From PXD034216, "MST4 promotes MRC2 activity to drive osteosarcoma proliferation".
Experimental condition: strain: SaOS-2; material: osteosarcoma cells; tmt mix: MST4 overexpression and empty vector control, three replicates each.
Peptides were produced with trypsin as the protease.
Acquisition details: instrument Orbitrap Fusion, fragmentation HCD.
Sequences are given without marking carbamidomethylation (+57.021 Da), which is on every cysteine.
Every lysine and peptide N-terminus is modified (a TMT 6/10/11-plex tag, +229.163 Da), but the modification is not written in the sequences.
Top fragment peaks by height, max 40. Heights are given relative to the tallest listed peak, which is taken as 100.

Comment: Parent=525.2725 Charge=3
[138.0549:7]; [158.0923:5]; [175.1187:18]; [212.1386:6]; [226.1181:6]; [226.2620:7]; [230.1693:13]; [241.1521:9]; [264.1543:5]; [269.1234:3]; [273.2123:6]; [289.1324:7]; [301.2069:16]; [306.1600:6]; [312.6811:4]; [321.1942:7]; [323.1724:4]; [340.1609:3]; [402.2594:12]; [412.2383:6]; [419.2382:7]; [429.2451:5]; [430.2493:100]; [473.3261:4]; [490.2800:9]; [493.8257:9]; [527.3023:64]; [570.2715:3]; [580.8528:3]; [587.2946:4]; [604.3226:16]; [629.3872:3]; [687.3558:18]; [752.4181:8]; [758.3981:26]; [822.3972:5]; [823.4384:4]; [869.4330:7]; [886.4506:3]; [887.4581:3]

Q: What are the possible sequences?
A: AEPPQAM[+15.9949]NALMR (99%)

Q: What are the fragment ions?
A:
  175.1187 y1
  306.1600 y2
  419.2382 y3
  490.2800 y4
  604.3226 y5
  822.3972 y7
  301.2069 b1
  430.2493 b2
  527.3023 b3
  752.4181 b5
  158.0923 y1-NH3
  289.1324 y2-NH3
  587.2946 y5-NH3
  687.3558 y6-CH4SO
  758.3981 y7-CH4SO
  886.4506 y8-CH4SO
  412.2383 b2-H2O
  273.2123 a1
  226.1181 int(PQ)
  323.1724 int(PPQ)
  230.1693 cleaved tag
  887.4581 y8-CH4SO isotope

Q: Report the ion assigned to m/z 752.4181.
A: The signal at m/z 752.4181 is annotated b5: the first 5 residues (AEPPQ), charge 1+.

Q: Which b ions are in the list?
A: b1, b2, b3 and b5.

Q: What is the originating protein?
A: Interleukin enhancer-binding factor 3 (ILF3, Q12906), residues 397 to 408.

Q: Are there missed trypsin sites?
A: No, none.